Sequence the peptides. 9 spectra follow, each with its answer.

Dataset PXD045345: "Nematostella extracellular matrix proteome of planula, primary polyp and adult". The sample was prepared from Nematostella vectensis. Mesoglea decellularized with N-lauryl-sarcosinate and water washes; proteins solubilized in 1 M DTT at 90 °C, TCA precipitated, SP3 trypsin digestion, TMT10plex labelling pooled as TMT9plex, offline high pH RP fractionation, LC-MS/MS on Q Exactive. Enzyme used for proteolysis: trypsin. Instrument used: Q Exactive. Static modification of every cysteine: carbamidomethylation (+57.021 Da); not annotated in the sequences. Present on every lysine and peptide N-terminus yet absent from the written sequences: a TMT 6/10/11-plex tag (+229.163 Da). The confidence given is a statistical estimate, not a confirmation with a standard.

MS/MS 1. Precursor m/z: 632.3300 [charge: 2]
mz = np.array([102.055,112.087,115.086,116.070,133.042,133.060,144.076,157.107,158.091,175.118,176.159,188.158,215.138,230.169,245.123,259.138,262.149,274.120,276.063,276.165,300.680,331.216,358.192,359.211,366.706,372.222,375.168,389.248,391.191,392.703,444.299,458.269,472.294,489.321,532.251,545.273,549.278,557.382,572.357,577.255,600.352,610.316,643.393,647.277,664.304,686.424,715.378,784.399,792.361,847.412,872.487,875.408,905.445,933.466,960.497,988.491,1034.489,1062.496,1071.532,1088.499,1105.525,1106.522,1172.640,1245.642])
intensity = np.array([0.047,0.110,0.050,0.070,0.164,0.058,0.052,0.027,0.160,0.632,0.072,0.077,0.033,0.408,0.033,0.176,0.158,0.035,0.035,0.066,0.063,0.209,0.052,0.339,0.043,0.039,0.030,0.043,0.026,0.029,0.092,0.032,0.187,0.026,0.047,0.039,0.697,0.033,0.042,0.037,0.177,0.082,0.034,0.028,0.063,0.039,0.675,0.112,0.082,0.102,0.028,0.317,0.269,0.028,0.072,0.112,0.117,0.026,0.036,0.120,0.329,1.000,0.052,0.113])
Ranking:
* ELQDCLTR (99%)
PTMs: only the fixed ones
Explained intensity: 65%
From protein: EF-hand domain-containing protein (NEMVEDRAFT_v1g81972, A7RI54)
Location: 22-29
Protein's organism: Nematostella vectensis
Residues whose order the peaks leave open: none
What each peak is: 102.055 -> immonium E | 112.087 -> immonium R-NH3 | 133.042 -> immonium C(cam) | 157.107 -> y1-H2O | 158.091 -> y1-NH3 | 175.118 -> y1 | 215.138 -> int(LT) | 230.169 -> intact tag | 259.138 -> y2-NH3 | 274.120 -> int(CL) | 276.063 -> int(DC) | 276.165 -> y2 | 331.216 -> a1 | 359.211 -> b1 | 372.222 -> y3-NH3 | 375.168 -> int(CLT) | 389.248 -> y3 | 444.299 -> a2 | 472.294 -> b2 | 532.251 -> y4-NH3 | 549.278 -> y4 | 572.357 -> a3 | 600.352 -> b3 | 647.277 -> y5-NH3 | 664.304 -> y5 | 715.378 -> b4 | 792.361 -> y6 | 847.412 -> a5 | 875.408 -> b5 | 905.445 -> y7 | 960.497 -> a6 | 988.491 -> b6 | 1071.532 -> b7-H2O

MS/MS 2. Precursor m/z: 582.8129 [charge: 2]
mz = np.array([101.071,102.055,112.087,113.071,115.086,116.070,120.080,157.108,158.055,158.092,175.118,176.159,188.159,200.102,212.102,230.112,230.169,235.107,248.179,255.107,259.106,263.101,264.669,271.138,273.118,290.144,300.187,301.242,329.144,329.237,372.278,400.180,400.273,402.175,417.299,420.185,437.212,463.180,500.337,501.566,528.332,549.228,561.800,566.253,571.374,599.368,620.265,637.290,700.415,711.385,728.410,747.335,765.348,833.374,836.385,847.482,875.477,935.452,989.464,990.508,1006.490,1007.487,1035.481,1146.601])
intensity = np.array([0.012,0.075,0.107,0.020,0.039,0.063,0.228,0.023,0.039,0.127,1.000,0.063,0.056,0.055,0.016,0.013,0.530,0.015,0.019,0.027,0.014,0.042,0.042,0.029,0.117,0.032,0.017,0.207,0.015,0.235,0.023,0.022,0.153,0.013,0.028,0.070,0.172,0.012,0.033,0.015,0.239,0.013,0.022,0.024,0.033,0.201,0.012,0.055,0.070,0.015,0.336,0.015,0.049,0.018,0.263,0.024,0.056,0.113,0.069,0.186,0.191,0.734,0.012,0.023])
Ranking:
* VAQAEFDR (99%)
PTMs: only the fixed ones
Explained intensity: 75%
From protein: Endophilin-B1 (NEMVEDRAFT_v1g169360, A7SDK8)
Location: 197-204
Protein's organism: Nematostella vectensis
Residues whose order the peaks leave open: none
What each peak is: 101.071 -> immonium Q | 102.055 -> immonium E | 112.087 -> immonium R-NH3 | 120.080 -> immonium F | 157.108 -> y1-H2O | 158.092 -> y1-NH3 | 175.118 -> y1 | 200.102 -> int(AQ) | 230.169 -> intact tag | 235.107 -> int(FD-CO) | 263.101 -> int(FD) | 271.138 -> int(AQA) | 273.118 -> y2-NH3 | 290.144 -> y2 | 301.242 -> a1 | 329.144 -> int(QAE) | 329.237 -> b1 | 372.278 -> a2 | 400.180 -> int(AQAE) | 400.273 -> b2 | 420.185 -> y3-NH3 | 437.212 -> y3 | 463.180 -> int(AEFD) | 500.337 -> a3 | 528.332 -> b3 | 549.228 -> y4-NH3 | 566.253 -> y4 | 571.374 -> a4 | 599.368 -> b4 | 620.265 -> y5-NH3 | 637.290 -> y5 | 700.415 -> a5 | 711.385 -> b5-NH3 | 728.410 -> b5 | 747.335 -> y6-H2O | 765.348 -> y6 | 836.385 -> y7 | 847.482 -> a6 | 875.477 -> b6 | 990.508 -> b7

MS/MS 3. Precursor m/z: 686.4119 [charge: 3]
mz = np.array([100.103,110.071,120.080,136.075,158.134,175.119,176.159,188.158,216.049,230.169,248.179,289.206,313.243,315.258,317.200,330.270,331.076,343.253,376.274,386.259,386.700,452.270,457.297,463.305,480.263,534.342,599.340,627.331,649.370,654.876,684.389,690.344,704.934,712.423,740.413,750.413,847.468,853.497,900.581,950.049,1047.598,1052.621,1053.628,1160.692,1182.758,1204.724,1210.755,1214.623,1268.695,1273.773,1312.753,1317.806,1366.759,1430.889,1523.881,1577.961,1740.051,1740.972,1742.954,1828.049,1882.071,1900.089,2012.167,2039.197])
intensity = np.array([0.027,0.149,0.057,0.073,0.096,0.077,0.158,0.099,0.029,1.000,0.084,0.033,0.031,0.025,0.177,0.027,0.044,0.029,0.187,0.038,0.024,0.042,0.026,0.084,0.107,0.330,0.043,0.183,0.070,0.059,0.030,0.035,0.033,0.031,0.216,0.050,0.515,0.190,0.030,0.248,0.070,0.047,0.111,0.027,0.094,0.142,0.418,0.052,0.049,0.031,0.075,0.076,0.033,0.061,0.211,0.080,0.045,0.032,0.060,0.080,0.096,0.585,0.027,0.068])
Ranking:
* SYFLIKPTDASK (99%)
PTMs: only the fixed ones
Explained intensity: 61%
From protein: PX domain-containing protein kinase-like protein (NEMVEDRAFT_v1g228135, A7RJF7)
Location: 158-169
Protein's organism: Nematostella vectensis
Residues whose order the peaks leave open: none
What each peak is: 120.080 -> immonium F | 136.075 -> immonium Y | 230.169 -> intact tag | 289.206 -> a1 | 317.200 -> b1 | 376.274 -> y1 | 452.270 -> a2 | 463.305 -> y2 | 480.263 -> b2 | 534.342 -> y3 | 599.340 -> a3 | 627.331 -> b3 | 649.370 -> y4 | 704.934 -> b8 2+ | 712.423 -> a4 | 740.413 -> b4 | 750.413 -> y5 | 847.468 -> y6 | 853.497 -> b5 | 1182.758 -> a6 | 1204.724 -> y7 | 1210.755 -> b6 | 1317.806 -> y8 | 1430.889 -> y9 | 1523.881 -> b9 | 1577.961 -> y10

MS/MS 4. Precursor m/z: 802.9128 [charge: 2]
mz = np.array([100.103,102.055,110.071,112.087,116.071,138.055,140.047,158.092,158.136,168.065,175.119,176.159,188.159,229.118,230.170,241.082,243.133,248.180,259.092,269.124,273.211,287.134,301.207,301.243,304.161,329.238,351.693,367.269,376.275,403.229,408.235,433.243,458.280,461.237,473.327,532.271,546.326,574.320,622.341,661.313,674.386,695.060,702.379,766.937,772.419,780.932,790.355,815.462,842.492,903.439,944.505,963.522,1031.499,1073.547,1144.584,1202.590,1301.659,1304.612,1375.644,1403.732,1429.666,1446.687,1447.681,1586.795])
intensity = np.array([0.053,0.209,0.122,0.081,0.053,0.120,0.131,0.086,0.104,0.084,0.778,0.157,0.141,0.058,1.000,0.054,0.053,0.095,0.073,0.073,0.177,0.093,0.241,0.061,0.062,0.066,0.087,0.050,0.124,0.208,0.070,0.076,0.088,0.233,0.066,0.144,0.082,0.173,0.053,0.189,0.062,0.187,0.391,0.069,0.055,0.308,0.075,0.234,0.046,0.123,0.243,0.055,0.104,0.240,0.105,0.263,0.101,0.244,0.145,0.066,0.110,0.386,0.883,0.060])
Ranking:
* ACLQLEEEVER (99%)
PTMs: only the fixed ones
Explained intensity: 60%
From protein: Pre-mRNA-splicing factor SPF27 (NEMVEDRAFT_v1g168072, A7S9N3)
Location: 194-204
Protein's organism: Nematostella vectensis
Residues whose order the peaks leave open: none
What each peak is: 102.055 -> immonium E | 112.087 -> immonium R-NH3 | 158.092 -> y1-NH3 | 175.119 -> y1 | 229.118 -> int(EV) | 230.170 -> intact tag | 241.082 -> int(EE-H2O) | 243.133 -> int(LE) | 259.092 -> int(EE) | 273.211 -> a1 | 287.134 -> y2-NH3 | 301.207 -> b1 | 304.161 -> y2 | 403.229 -> y3 | 433.243 -> a2 | 461.237 -> b2 | 532.271 -> y4 | 546.326 -> a3 | 574.320 -> b3 | 661.313 -> y5 | 674.386 -> a4 | 702.379 -> b4 | 790.355 -> y6 | 815.462 -> b5 | 903.439 -> y7 | 944.505 -> b6 | 1031.499 -> y8 | 1073.547 -> b7 | 1144.584 -> y9 | 1202.590 -> b8 | 1301.659 -> b9 | 1304.612 -> y10

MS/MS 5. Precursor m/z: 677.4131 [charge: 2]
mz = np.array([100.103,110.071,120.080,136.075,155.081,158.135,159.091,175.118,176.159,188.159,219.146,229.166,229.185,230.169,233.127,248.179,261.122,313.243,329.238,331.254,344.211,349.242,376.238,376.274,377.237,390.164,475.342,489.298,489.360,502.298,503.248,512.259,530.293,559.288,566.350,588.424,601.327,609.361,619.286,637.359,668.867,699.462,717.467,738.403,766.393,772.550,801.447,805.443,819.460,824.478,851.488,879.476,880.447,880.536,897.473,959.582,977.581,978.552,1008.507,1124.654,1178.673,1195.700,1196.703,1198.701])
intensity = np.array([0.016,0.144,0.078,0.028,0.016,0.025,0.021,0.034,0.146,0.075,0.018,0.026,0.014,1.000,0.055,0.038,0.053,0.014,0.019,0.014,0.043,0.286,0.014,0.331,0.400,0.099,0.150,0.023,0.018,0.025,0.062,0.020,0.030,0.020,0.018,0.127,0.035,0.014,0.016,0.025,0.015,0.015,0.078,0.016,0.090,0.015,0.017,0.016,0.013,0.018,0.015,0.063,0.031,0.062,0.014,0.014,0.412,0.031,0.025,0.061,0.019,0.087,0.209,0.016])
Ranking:
* FPYELVK (99%)
PTMs: only the fixed ones
Explained intensity: 71%
From protein: dynamin GTPase (NEMVEDRAFT_v1g174867, A7SVT4)
Location: 370-376
Protein's organism: Nematostella vectensis
Residues whose order the peaks leave open: none
What each peak is: 120.080 -> immonium F | 136.075 -> immonium Y | 230.169 -> intact tag | 233.127 -> int(PY-CO) | 261.122 -> int(PY) | 349.242 -> a1 | 376.274 -> y1 | 377.237 -> b1 | 390.164 -> int(PYE) | 475.342 -> y2 | 489.298 -> y6 2+ | 503.248 -> int(PYEL) | 588.424 -> y3 | 609.361 -> a3 | 699.462 -> y4-H2O | 717.467 -> y4 | 738.403 -> a4 | 766.393 -> b4 | 851.488 -> a5 | 879.476 -> b5 | 880.536 -> y5 | 977.581 -> y6 | 978.552 -> b6

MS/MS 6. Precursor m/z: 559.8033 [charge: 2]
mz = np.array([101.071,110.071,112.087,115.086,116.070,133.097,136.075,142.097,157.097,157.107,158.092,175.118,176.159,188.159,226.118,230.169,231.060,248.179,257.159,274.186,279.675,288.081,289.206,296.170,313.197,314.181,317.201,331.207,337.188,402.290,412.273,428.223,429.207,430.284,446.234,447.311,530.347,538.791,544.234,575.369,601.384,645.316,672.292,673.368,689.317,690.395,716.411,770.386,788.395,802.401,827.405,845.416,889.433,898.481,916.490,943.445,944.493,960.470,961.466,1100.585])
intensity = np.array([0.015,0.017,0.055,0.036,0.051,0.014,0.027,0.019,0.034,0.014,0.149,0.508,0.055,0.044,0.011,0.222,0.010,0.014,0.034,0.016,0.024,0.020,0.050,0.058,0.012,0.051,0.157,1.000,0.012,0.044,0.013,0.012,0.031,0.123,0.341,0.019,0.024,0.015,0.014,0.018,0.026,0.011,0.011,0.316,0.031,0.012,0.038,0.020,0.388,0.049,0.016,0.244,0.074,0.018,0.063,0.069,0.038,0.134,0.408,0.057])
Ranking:
* SLQDDGVR (99%)
PTMs: only the fixed ones
Explained intensity: 76%
From protein: VWFA domain-containing protein (NEMVEDRAFT_v1g207953, A7S7E3)
Location: 6585-6592
Protein's organism: Nematostella vectensis
Residues whose order the peaks leave open: Q3-D4
What each peak is: 101.071 -> immonium Q | 112.087 -> immonium R-NH3 | 157.097 -> int(GV) | 157.107 -> y1-H2O | 158.092 -> y1-NH3 | 175.118 -> y1 | 230.169 -> intact tag | 231.060 -> int(DD) | 257.159 -> y2-NH3 | 274.186 -> y2 | 288.081 -> int(DDG) | 289.206 -> a1 | 313.197 -> y3-H2O | 314.181 -> y3-NH3 | 317.201 -> b1 | 331.207 -> y3 | 402.290 -> a2 | 412.273 -> b2-H2O | 428.223 -> y4-H2O | 429.207 -> y4-NH3 | 430.284 -> b2 | 446.234 -> y4 | 530.347 -> a3 | 544.234 -> y5-NH3 | 672.292 -> y6-NH3 | 673.368 -> b4 | 689.317 -> y6 | 770.386 -> b5-H2O | 788.395 -> b5 | 802.401 -> y7 | 827.405 -> b6-H2O | 845.416 -> b6 | 916.490 -> a7 | 944.493 -> b7

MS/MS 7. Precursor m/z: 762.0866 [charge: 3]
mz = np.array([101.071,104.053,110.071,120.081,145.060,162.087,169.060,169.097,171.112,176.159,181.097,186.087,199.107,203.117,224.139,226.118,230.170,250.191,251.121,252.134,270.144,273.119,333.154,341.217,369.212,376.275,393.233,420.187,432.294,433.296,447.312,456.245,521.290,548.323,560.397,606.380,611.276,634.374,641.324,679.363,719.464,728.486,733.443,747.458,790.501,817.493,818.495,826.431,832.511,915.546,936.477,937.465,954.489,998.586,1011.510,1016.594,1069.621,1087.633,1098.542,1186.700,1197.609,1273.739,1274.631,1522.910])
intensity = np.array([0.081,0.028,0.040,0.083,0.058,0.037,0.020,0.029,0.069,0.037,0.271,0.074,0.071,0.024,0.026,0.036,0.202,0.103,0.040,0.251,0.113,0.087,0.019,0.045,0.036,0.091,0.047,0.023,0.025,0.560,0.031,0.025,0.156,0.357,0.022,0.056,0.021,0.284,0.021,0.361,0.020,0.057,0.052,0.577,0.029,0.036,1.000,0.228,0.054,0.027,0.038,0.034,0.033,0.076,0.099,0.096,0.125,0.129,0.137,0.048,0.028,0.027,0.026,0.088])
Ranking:
* YQILAPTAVSGQFMDGK (99%)
PTMs: only the fixed ones
Explained intensity: 88%
From protein: Myosin motor domain-containing protein (NEMVEDRAFT_v1g60683, A7RUF8)
Location: 5-21
Protein's organism: Nematostella vectensis
Residues whose order the peaks leave open: none
What each peak is: 101.071 -> immonium Q | 104.053 -> immonium M | 120.081 -> immonium F | 145.060 -> int(SG) | 169.097 -> int(AP) | 171.112 -> int(AV) | 181.097 -> int(PT-H2O) | 186.087 -> int(GQ) | 199.107 -> int(PT) | 230.170 -> intact tag | 252.134 -> int(APT-H2O) | 270.144 -> int(APT) | 273.119 -> int(SGQ) | 333.154 -> int(GQF) | 369.212 -> int(PTAV) | 376.275 -> y1 | 393.233 -> b1 | 420.187 -> int(SGQF) | 433.296 -> y2 | 456.245 -> int(PTAVS) | 521.290 -> b2 | 548.323 -> y3 | 606.380 -> a3 | 634.374 -> b3 | 679.363 -> y4 | 719.464 -> a4 | 747.458 -> b4 | 790.501 -> a5 | 818.495 -> b5 | 826.431 -> y5 | 915.546 -> b6 | 936.477 -> y6-H2O | 937.465 -> y6-NH3 | 954.489 -> y6 | 998.586 -> b7-H2O | 1011.510 -> y7 | 1016.594 -> b7 | 1069.621 -> b8-H2O | 1087.633 -> b8 | 1098.542 -> y8 | 1186.700 -> b9 | 1197.609 -> y9 | 1273.739 -> b10

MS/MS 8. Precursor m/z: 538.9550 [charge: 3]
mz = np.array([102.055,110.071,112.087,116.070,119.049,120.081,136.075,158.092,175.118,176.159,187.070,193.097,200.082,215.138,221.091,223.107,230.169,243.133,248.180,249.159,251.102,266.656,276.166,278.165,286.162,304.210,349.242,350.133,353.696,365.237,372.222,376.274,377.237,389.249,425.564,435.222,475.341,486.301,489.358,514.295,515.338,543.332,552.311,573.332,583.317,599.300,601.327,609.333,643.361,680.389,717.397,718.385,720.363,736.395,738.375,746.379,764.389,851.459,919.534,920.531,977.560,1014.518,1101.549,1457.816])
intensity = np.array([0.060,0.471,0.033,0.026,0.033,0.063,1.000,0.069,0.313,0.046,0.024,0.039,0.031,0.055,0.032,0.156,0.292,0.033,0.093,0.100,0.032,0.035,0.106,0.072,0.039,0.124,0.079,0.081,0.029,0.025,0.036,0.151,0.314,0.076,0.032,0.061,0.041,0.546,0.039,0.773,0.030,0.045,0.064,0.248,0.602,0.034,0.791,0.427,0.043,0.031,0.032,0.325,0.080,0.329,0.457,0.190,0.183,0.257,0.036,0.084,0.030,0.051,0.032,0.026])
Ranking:
* FHSYLEGYITR (99%)
PTMs: only the fixed ones
Explained intensity: 84%
From protein: MyTH4 domain-containing protein (NEMVEDRAFT_v1g121705, A7SKK1)
Location: 123-133
Protein's organism: Nematostella vectensis
Residues whose order the peaks leave open: none
What each peak is: 102.055 -> immonium E | 110.071 -> immonium H | 112.087 -> immonium R-NH3 | 120.081 -> immonium F | 136.075 -> immonium Y | 158.092 -> y1-NH3 | 175.118 -> y1 | 187.070 -> int(EG) | 193.097 -> int(GY-CO) | 215.138 -> int(IT) | 221.091 -> int(GY) | 223.107 -> int(SY-CO) | 230.169 -> intact tag | 243.133 -> int(LE) | 251.102 -> int(SY) | 276.166 -> y2 | 349.242 -> a1 | 350.133 -> int(EGY) | 372.222 -> y3-NH3 | 377.237 -> b1 | 389.249 -> y3 | 435.222 -> int(GYIT) | 486.301 -> a2 | 514.295 -> b2 | 552.311 -> y4 | 573.332 -> a3 | 583.317 -> b3-H2O | 601.327 -> b3 | 609.333 -> y5 | 720.363 -> y6-H2O | 736.395 -> a4 | 738.375 -> y6 | 746.379 -> b4-H2O | 764.389 -> b4 | 851.459 -> y7 | 1014.518 -> y8 | 1101.549 -> y9

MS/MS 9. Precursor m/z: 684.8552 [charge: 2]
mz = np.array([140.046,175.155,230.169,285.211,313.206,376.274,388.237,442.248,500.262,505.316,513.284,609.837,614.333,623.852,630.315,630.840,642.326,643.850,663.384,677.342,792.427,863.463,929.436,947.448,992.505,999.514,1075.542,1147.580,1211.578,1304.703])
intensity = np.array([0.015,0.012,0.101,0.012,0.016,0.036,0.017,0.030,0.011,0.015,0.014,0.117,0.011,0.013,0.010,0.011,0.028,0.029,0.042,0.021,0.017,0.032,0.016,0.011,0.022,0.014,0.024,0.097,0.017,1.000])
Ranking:
* M[+15.9949]EAEGTEK (90%)
PTMs: oxidation on M1
Explained intensity: 19%
From protein: Uncharacterized protein (NEMVEDRAFT_v1g238805, A7RJU3)
Location: 190-197
Protein's organism: Nematostella vectensis
Residues whose order the peaks leave open: G5-T6
What each peak is: 230.169 -> intact tag | 376.274 -> y1 | 442.248 -> b2-CH4SO | 505.316 -> y2 | 513.284 -> b3-CH4SO | 642.326 -> b4-CH4SO | 663.384 -> y4 | 792.427 -> y5 | 863.463 -> y6 | 929.436 -> b7-CH4SO | 992.505 -> y7